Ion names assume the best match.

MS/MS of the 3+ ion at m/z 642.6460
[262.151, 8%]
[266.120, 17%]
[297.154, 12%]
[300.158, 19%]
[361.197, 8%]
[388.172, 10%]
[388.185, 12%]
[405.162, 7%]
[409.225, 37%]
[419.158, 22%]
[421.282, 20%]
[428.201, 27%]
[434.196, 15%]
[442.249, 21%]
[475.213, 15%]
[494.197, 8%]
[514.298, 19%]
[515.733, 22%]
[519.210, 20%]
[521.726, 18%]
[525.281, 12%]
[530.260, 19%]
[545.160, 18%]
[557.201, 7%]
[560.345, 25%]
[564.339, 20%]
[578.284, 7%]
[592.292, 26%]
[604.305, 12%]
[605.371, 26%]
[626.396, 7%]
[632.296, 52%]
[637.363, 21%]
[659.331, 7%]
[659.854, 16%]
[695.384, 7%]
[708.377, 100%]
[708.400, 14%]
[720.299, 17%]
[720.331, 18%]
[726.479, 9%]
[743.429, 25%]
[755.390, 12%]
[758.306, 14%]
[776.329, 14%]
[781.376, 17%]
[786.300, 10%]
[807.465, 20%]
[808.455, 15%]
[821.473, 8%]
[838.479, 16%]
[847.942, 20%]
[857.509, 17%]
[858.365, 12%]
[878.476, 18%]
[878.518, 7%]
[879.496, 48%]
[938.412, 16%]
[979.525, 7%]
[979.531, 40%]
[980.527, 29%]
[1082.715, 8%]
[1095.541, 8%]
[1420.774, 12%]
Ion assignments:
y2+	262.151
y3+	409.225
y6+	708.377
y8+	878.476
y9+	979.525
y11++	604.305
b3+	388.172
b4+	519.210
b5+	632.296
internal VAE	300.158
ID: (cam)-AVC(cam)MISNNTAVAEVFSR [likely]

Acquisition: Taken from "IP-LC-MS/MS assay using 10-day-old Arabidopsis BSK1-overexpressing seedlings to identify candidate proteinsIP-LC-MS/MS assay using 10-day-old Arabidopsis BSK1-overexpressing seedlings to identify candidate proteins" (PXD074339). This sample is of Arabidopsis thaliana origin. Cleavage enzyme: trypsin. The peptide ions were fragmented by CID; the mass spectrometer was timsTOF Pro.